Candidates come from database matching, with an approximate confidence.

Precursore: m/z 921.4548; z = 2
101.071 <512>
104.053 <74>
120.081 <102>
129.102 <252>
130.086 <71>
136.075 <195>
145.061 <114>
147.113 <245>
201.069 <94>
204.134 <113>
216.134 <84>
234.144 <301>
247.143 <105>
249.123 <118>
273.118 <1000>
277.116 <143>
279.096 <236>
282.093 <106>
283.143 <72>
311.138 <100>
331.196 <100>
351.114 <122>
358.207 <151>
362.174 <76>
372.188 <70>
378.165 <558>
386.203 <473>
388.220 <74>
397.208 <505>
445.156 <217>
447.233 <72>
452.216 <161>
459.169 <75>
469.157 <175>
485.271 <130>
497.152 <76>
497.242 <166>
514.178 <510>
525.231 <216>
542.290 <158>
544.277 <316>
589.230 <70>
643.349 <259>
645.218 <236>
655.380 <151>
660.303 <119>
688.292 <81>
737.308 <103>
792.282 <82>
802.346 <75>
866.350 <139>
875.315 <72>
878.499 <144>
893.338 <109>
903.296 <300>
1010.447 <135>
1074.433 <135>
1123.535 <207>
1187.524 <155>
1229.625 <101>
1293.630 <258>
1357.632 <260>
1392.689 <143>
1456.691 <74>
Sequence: SGQIVGILKEM[+31.9898]SDTM[+15.9949]GK
ID confidence: 85%
Molecular formula: C75H132N20O29S2
Mass error: +2.2 ppm
Matched intensity: 41%
Bond coverage: 10 of 16
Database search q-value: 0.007
Protein: Phage tail tape measure protein (PCOR1329_LOCUS15787, A0ABN9R484)
Position in protein: 46-62
Residues the ladder does not order: S1-G2, K9-D13, T14-M15
Ions assigned:
mz,ion
101.071,Imm-Q
104.053,Imm-M
129.102,y1-H2O
130.086,y1-NH3
145.061,b2
147.113,y1
204.134,y2
273.118,b3
358.207,a4
386.203,b4
388.220,y4-CH4SO
452.216,y4
485.271,b5
542.290,b6
655.380,b7
1010.447,y9-CH4SO
1074.433,y9
1123.535,y10-CH4SO
1187.524,y10
1293.630,y12-CH4SO
1357.632,y12
1456.691,y13

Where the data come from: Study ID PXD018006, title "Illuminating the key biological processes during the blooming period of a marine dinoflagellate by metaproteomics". The biological source of the sample is Prorocentrum donghaiense. Experimental condition: material: cells (field phytoplankton); setting: coastal sea, dinoflagellate bloom area; extract: tryptic peptides, high-pH reversed-phase fraction. The peptides come from proteins digested with trypsin. The measurements used Q Exactive HF as the mass spectrometer and HCD for fragmentation.